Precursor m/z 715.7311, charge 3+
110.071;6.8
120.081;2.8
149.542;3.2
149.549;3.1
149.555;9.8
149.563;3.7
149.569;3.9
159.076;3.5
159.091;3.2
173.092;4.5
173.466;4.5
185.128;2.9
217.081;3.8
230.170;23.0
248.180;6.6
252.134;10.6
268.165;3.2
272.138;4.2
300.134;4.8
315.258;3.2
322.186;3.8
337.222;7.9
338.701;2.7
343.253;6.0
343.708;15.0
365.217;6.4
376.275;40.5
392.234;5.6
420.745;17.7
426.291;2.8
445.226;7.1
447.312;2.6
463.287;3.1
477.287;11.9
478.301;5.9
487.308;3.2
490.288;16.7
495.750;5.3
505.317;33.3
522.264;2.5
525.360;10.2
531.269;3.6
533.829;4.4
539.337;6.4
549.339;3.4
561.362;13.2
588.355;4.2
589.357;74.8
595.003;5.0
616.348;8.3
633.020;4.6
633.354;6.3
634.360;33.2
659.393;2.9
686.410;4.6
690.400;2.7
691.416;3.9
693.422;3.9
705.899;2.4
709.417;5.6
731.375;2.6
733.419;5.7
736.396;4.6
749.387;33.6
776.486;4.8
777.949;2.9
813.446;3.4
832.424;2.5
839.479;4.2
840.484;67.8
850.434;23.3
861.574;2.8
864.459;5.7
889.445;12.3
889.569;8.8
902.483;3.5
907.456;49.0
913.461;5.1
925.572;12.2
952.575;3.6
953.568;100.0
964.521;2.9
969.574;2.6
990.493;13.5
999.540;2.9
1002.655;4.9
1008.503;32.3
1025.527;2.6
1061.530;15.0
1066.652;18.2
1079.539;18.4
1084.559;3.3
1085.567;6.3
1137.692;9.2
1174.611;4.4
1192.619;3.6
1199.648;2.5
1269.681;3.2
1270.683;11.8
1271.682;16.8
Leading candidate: [+229.1629]-LM[+15.9949]VPPGLLATGTDEEK[+229.1629] (confidence 99%)
Modifications: a TMT 6/10/11-plex tag on the N-terminus, oxidation on M2 and a TMT 6/10/11-plex tag on K16 | Calculated monoisotopic mass: 2144.1805 Da | Precursor mass error: -4.2 ppm | Matched intensity: 73% | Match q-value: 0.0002 | Protein match: Putative curved DNA-binding protein (CTHT_0023380, G0S4S7) | Precursor neutral mass: 2144.171 Da | Order taken from the database: P5-G6
Annotation: b7 = 953.568 | b3 = 589.357 | b6 = 840.484 | y6 = 907.456 | y1 = 376.275 | y4 = 749.387 | y2 = 505.317 | y3 = 634.360 | y7 = 1008.503 | y5 = 850.434 | intact tag = 230.170 | y8 = 1079.539 | b8 = 1066.652 | b2 = 490.288 | y8-H2O = 1061.530 | y7-H2O = 990.493 | a3 = 561.362 | y6-H2O = 889.445 | a7 = 925.572 | int PPG = 252.134 | b3-CH4SO = 525.360 | b9 = 1137.692 | b7-CH4SO = 889.569 | y3-H2O = 616.348 | y6-H2O²⁺ = 445.226 | int PPGL = 365.217 | b1 = 343.253 | int PPGLL = 478.301 | y7-H2O²⁺ = 495.750 | b8-CH4SO = 1002.655 | b6-CH4SO = 776.486 | b4 = 686.410 | int AT = 173.092 | y9-H2O = 1174.611 | int TD = 217.081 | y9 = 1192.619 | y8-H2O²⁺ = 531.269 | int TG = 159.076 | int PPGLLA = 549.339 | int PGL = 268.165 | y2-H2O = 487.308 | a1 = 315.258 | int LA = 185.128 | b2-CH4SO = 426.291 | y4-H2O = 731.375 | y5-H2O = 832.424

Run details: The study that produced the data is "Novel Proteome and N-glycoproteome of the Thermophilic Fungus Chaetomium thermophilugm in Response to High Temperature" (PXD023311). Organism: Thermochaetoides thermophila. The sample: strain: CGMCC 3.17990; material: mycelium; medium: CCM medium; time: 3 days growth; temperature: 30, 50 and 55 °C mixed in one TMT set; fraction: 3. Enzyme: trypsin. How were the spectra acquired? On Q Exactive Plus, using HCD.